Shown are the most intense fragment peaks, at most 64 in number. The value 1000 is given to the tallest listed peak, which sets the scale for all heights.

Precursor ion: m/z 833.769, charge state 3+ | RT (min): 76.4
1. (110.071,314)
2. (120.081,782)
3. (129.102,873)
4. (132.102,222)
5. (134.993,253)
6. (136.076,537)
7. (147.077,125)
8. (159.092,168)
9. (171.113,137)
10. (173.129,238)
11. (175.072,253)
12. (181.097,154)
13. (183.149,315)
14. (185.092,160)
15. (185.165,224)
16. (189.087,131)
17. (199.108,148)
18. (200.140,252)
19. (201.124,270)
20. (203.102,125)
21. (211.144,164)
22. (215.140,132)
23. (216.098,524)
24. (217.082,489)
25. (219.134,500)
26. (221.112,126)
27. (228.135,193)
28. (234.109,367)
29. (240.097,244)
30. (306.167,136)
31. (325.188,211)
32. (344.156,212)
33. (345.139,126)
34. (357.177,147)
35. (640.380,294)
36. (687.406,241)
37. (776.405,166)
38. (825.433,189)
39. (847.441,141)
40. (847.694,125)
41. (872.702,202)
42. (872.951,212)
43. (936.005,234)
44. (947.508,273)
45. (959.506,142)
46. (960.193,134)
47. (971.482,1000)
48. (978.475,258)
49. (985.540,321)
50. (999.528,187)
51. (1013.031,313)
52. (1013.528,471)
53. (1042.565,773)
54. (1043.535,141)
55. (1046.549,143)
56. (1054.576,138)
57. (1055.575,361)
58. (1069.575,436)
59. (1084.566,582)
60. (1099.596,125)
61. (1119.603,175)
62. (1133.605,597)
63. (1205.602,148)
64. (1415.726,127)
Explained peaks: y2 234.109, y8 978.475, y10 1205.602, y12 1415.726, b6 640.380, b9 971.482, b10 1084.566, b17^2+ 947.508, b18^2+ 1013.031, b19^2+ 1069.575, b20^2+ 1133.605, y2-H2O 216.098, y2-NH3 217.082, y3-H2O 344.156, y3-NH3 345.139, internal PLN 325.188, b18^2+ 13C 1013.528
Matches:
- IRGVVDSEDLPLNISREMLQQS (90%)
Matched intensity: 36% | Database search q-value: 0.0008 | Measured neutral mass: 2498.285 Da

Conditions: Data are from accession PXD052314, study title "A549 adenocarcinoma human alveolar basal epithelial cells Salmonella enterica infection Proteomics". Organisms in this study: Escherichia coli and Homo sapiens. Experimental condition: strain: A549; material: cells. No digest: the peptides were measured without adding a protease. These are HCD spectra acquired on Orbitrap Exploris 480.